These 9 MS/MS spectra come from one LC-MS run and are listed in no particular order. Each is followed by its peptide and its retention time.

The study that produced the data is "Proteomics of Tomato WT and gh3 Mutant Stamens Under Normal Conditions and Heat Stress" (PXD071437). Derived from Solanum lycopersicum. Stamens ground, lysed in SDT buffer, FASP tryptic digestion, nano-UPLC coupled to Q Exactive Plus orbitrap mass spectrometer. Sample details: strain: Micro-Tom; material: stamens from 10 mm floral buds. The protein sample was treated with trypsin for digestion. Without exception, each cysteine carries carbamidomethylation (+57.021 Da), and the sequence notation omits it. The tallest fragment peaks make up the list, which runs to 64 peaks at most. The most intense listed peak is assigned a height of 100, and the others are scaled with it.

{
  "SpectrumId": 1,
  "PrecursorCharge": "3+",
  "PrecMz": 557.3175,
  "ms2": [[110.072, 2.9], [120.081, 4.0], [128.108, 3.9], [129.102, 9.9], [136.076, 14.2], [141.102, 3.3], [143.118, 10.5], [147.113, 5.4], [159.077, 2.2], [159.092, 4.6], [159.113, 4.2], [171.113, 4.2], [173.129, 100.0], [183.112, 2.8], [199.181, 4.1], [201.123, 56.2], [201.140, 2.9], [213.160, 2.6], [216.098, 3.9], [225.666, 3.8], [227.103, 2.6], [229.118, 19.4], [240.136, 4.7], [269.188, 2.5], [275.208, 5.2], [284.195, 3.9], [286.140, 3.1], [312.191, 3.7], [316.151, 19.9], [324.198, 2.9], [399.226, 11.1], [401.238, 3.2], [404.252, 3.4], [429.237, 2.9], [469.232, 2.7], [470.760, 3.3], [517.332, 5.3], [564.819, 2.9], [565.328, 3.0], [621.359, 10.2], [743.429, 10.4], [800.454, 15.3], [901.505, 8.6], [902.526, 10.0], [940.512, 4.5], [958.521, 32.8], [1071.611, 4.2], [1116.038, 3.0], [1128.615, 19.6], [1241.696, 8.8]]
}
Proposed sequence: SLDILGLGTGPEIEKK
Probability correct: 0.99
Explained peaks:
| m/z | ion |
|---|---|
| 147.11 | y1 |
| 275.21 | y2 |
| 404.25 | y3 |
| 517.33 | y4 |
| 743.43 | y6 |
| 800.45 | y7 |
| 901.51 | y8 |
| 958.52 | y9 |
| 1071.61 | y10 |
| 1128.62 | y11 |
| 564.82 | y11^2+ |
| 1241.70 | y12 |
| 621.36 | y12^2+ |
| 201.12 | b2 |
| 316.15 | b3 |
| 429.24 | b4 |
| 129.10 | y1-H2O |
| 940.51 | y9-H2O |
| 470.76 | y9-H2O^2+ |
| 183.11 | b2-H2O |
| 173.13 | a2 |
| 401.24 | a4 |
| 143.12 | int(LG-CO) |
| 159.08 | int(GT) |
| 171.11 | int(LG) |
| 216.10 | int(GTG) |
| 227.10 | int(PE) |
| 229.12 | int(LD) |
| 284.20 | int(ILG) |
| 399.23 | int(DILG) |
| 469.23 | int(PEIE) |
RT (min): 76.9

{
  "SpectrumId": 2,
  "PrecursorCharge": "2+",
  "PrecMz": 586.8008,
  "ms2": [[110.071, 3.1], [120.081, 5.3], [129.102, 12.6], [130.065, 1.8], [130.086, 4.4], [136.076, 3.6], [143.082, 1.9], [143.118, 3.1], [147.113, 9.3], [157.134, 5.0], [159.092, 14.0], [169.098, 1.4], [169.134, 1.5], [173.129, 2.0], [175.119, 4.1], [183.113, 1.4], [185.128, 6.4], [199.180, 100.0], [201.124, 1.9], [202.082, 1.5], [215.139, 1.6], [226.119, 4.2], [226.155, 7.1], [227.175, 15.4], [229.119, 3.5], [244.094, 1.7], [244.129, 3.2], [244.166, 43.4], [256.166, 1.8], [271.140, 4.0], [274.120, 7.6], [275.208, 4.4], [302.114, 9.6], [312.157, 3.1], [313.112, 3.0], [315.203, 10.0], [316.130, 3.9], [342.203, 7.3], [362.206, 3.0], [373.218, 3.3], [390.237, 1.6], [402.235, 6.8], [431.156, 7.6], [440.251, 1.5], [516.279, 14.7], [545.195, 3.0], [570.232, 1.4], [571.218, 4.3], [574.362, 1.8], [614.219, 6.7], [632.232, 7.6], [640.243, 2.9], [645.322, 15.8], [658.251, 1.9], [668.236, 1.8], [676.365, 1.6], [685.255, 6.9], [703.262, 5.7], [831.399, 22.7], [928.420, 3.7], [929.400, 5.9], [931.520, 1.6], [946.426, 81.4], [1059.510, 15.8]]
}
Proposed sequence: IIDWENSAPK
Probability correct: 0.99
Explained peaks:
| m/z | ion |
|---|---|
| 147.11 | y1 |
| 244.17 | y2 |
| 315.20 | y3 |
| 402.24 | y4 |
| 516.28 | y5 |
| 645.32 | y6 |
| 831.40 | y7 |
| 946.43 | y8 |
| 1059.51 | y9 |
| 227.18 | b2 |
| 342.20 | b3 |
| 129.10 | y1-H2O |
| 130.09 | y1-NH3 |
| 226.16 | y2-H2O |
| 928.42 | y8-H2O |
| 929.40 | y8-NH3 |
| 199.18 | a2 |
| 169.10 | int(AP) |
| 201.12 | int(ID-CO) |
| 202.08 | int(NS) |
| 229.12 | int(ID) |
| 244.09 | int(EN) |
| 274.12 | int(DW-CO) |
| 302.11 | int(DW) |
| 316.13 | int(WE) |
| 431.16 | int(DWE) |
| 159.09 | imm(W) |
RT (min): 54.6

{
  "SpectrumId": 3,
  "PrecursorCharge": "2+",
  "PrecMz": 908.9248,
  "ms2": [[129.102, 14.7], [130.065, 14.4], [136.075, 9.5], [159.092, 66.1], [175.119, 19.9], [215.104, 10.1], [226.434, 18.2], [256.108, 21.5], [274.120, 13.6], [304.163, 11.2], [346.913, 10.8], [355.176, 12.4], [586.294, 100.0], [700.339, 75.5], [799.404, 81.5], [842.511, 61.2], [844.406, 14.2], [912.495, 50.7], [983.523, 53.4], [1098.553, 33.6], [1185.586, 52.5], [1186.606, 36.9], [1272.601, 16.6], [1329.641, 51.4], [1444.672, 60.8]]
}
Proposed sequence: WSVDGSSDAIVNPANER
Probability correct: 0.99
Explained peaks:
| m/z | ion |
|---|---|
| 175.12 | y1 |
| 304.16 | y2 |
| 586.29 | y5 |
| 700.34 | y6 |
| 799.40 | y7 |
| 912.50 | y8 |
| 983.52 | y9 |
| 1098.55 | y10 |
| 1185.59 | y11 |
| 1272.60 | y12 |
| 1329.64 | y13 |
| 1444.67 | y14 |
| 274.12 | b2 |
| 256.11 | b2-H2O |
| 355.18 | b3-H2O |
| 215.10 | int(VD) |
| 159.09 | imm(W) |
RT (min): 61.2

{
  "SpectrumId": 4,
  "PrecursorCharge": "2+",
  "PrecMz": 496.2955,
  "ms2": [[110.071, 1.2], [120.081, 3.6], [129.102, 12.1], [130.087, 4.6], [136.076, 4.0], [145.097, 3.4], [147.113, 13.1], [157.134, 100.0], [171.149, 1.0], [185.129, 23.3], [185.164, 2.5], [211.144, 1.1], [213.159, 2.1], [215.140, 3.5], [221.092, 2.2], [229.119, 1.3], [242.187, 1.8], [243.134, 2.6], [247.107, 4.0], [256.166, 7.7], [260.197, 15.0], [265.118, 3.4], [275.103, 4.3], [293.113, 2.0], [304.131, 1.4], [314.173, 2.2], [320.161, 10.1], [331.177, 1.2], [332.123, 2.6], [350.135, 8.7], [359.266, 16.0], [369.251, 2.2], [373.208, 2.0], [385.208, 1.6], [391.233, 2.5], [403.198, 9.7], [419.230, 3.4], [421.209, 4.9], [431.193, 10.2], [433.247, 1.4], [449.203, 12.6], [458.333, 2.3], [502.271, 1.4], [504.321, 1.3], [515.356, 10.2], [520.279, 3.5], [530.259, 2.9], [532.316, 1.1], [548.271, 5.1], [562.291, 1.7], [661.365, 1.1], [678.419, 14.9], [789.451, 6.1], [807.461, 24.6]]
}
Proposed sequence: AIEYGVVLK
Probability correct: 0.99
Explained peaks:
| m/z | ion |
|---|---|
| 147.11 | y1 |
| 260.20 | y2 |
| 359.27 | y3 |
| 458.33 | y4 |
| 515.36 | y5 |
| 678.42 | y6 |
| 807.46 | y7 |
| 185.13 | b2 |
| 314.17 | b3 |
| 129.10 | y1-H2O |
| 130.09 | y1-NH3 |
| 242.19 | y2-H2O |
| 789.45 | y7-H2O |
| 157.13 | a2 |
| 185.16 | int(VL-CO) |
| 213.16 | int(VL) |
| 215.14 | int(IE-CO) |
| 221.09 | int(YG) |
| 243.13 | int(IE) |
| 256.17 | int(GVV) |
| 265.12 | int(EY-CO) |
| 275.10 | int(EY-H2O) |
| 293.11 | int(EY) |
| 320.16 | int(YGV) |
| 332.12 | int(EYG-H2O) |
| 350.14 | int(EYG) |
| 369.25 | int(GVVL) |
| 419.23 | int(YGVV) |
| 449.20 | int(EYGV) |
| 136.08 | imm(Y) |
RT (min): 59.6

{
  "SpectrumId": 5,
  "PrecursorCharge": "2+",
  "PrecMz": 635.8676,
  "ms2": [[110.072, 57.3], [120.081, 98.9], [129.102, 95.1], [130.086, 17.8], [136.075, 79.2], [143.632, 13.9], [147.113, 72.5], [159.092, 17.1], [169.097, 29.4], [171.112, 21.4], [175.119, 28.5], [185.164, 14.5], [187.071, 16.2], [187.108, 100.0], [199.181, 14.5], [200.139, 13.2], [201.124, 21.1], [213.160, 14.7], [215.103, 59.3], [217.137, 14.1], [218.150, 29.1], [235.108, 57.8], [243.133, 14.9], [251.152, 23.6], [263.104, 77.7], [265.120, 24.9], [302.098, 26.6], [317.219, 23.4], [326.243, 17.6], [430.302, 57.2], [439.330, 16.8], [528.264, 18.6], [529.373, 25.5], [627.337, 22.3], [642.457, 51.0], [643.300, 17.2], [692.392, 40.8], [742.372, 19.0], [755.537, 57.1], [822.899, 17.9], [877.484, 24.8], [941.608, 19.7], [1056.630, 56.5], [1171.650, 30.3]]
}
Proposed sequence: VDDGELLVLVAK
Probability correct: 0.99
Explained peaks:
| m/z | ion |
|---|---|
| 147.11 | y1 |
| 218.15 | y2 |
| 317.22 | y3 |
| 430.30 | y4 |
| 529.37 | y5 |
| 642.46 | y6 |
| 755.54 | y7 |
| 941.61 | y9 |
| 1056.63 | y10 |
| 1171.65 | y11 |
| 215.10 | b2 |
| 742.37 | b7 |
| 129.10 | y1-H2O |
| 130.09 | y1-NH3 |
| 200.14 | y2-H2O |
| 201.12 | y2-NH3 |
| 187.11 | a2 |
| 171.11 | int(VA) |
| 185.16 | int(LV-CO) |
| 187.07 | int(GE) |
| 213.16 | int(LV) |
| 243.13 | int(EL) |
| 302.10 | int(DGE) |
| 326.24 | int(LLV) |
| 439.33 | int(LLVL) |
RT (min): 81.7

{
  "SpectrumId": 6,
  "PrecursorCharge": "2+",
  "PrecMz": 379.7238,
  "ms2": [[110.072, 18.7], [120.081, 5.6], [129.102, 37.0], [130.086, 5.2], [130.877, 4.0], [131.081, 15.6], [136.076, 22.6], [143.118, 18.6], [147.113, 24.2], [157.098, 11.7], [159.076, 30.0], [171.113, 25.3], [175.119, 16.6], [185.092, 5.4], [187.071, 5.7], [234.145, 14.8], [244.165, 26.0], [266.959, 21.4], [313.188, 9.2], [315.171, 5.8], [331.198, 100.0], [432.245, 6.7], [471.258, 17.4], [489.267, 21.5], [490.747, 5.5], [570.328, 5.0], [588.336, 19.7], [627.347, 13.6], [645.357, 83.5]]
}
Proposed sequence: IGVGTPSK
Probability correct: 0.99
Explained peaks:
| m/z | ion |
|---|---|
| 147.11 | y1 |
| 234.15 | y2 |
| 331.20 | y3 |
| 432.25 | y4 |
| 489.27 | y5 |
| 588.34 | y6 |
| 645.36 | y7 |
| 171.11 | b2 |
| 129.10 | y1-H2O |
| 130.09 | y1-NH3 |
| 313.19 | y3-H2O |
| 471.26 | y5-H2O |
| 570.33 | y6-H2O |
| 627.35 | y7-H2O |
| 143.12 | a2 |
| 131.08 | int(GT-CO) |
| 157.10 | int(GV) |
| 159.08 | int(GT) |
| 185.09 | int(PS) |
RT (min): 27.7

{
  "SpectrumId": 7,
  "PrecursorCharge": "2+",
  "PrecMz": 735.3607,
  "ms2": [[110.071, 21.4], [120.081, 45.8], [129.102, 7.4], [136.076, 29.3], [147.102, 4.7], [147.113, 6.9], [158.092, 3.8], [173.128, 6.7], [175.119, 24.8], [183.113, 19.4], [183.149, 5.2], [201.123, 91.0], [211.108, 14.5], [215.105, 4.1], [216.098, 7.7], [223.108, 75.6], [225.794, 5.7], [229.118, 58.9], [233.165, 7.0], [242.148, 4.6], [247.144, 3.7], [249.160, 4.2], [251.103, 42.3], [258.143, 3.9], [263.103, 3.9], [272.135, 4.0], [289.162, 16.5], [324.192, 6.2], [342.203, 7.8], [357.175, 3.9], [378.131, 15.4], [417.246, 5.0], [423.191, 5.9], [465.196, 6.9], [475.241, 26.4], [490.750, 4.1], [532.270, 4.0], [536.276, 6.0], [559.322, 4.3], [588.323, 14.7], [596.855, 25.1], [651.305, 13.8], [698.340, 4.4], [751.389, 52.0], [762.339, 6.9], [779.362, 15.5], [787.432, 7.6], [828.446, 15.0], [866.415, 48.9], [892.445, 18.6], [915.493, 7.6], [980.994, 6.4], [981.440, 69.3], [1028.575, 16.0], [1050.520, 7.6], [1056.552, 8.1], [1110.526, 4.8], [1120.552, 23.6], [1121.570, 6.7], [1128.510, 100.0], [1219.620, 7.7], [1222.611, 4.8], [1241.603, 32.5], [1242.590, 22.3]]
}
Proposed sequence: EVIFDDYLWNR
Probability correct: 0.90
Explained peaks:
| m/z | ion |
|---|---|
| 175.12 | y1 |
| 289.16 | y2 |
| 475.24 | y3 |
| 588.32 | y4 |
| 751.39 | y5 |
| 866.42 | y6 |
| 981.44 | y7 |
| 1128.51 | y8 |
| 1241.60 | y9 |
| 229.12 | b2 |
| 342.20 | b3 |
| 158.09 | y1-NH3 |
| 272.14 | y2-NH3 |
| 211.11 | b2-H2O |
| 324.19 | b3-H2O |
| 201.12 | a2 |
| 263.10 | int(FD) |
| 378.13 | int(FDD) |
| 120.08 | imm(F) |
| 136.08 | imm(Y) |
RT (min): 86.7

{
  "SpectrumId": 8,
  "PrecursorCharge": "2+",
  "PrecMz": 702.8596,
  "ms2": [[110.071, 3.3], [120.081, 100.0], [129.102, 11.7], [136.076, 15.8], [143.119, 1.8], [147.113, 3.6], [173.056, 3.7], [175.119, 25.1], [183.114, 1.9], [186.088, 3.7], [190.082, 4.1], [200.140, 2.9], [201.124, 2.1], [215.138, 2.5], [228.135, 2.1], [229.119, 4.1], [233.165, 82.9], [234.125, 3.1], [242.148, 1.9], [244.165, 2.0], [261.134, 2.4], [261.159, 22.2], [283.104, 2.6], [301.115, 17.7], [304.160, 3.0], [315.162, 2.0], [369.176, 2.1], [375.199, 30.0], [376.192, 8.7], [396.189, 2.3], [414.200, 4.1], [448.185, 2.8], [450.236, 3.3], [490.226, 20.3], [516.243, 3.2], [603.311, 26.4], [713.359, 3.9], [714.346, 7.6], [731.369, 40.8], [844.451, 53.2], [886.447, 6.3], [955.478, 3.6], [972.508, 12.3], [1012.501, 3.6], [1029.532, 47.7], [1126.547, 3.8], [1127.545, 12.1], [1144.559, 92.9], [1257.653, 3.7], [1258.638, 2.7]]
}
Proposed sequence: FLDGQLQLDAER
Probability correct: 0.99
Explained peaks:
| m/z | ion |
|---|---|
| 175.12 | y1 |
| 304.16 | y2 |
| 375.20 | y3 |
| 490.23 | y4 |
| 603.31 | y5 |
| 731.37 | y6 |
| 844.45 | y7 |
| 972.51 | y8 |
| 1029.53 | y9 |
| 1144.56 | y10 |
| 1257.65 | y11 |
| 261.16 | b2 |
| 713.36 | y6-H2O |
| 714.35 | y6-NH3 |
| 955.48 | y8-NH3 |
| 1126.55 | y10-H2O |
| 1127.55 | y10-NH3 |
| 1012.50 | b9-H2O |
| 233.17 | a2 |
| 173.06 | int(DG) |
| 186.09 | int(GQ) |
| 201.12 | int(LD-CO) |
| 229.12 | int(LD) |
| 242.15 | int(QL) |
| 301.12 | int(DGQ) |
| 414.20 | int(LDGQ) |
| 120.08 | imm(F) |
RT (min): 66.4

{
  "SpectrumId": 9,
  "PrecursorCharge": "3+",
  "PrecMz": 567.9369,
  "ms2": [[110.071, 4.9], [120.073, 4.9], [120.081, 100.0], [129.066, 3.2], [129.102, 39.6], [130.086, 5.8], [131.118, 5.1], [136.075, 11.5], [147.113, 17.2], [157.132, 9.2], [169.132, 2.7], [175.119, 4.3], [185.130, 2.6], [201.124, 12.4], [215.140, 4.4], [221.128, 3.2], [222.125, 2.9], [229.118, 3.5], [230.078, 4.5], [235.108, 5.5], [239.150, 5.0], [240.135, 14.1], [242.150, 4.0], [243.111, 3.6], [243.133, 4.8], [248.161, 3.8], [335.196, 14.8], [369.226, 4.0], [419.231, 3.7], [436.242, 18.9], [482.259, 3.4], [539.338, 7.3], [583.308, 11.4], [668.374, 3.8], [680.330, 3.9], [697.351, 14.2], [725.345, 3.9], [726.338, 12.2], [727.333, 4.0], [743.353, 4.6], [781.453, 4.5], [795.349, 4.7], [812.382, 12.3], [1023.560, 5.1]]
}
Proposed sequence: QKLEEDFDNFTSTK
Probability correct: 0.99
Explained peaks:
| m/z | ion |
|---|---|
| 147.11 | y1 |
| 248.16 | y2 |
| 335.20 | y3 |
| 436.24 | y4 |
| 583.31 | y5 |
| 697.35 | y6 |
| 812.38 | y7 |
| 743.35 | b6 |
| 129.10 | y1-H2O |
| 130.09 | y1-NH3 |
| 680.33 | y6-NH3 |
| 795.35 | y7-NH3 |
| 239.15 | b2-H2O |
| 240.14 | b2-NH3 |
| 120.08 | b2-H2O^2+ |
| 482.26 | b4-NH3 |
| 725.35 | b6-H2O |
| 726.34 | b6-NH3 |
| 215.14 | int(LE-CO) |
| 230.08 | int(DN) |
| 243.13 | int(LE) |
RT (min): 56.4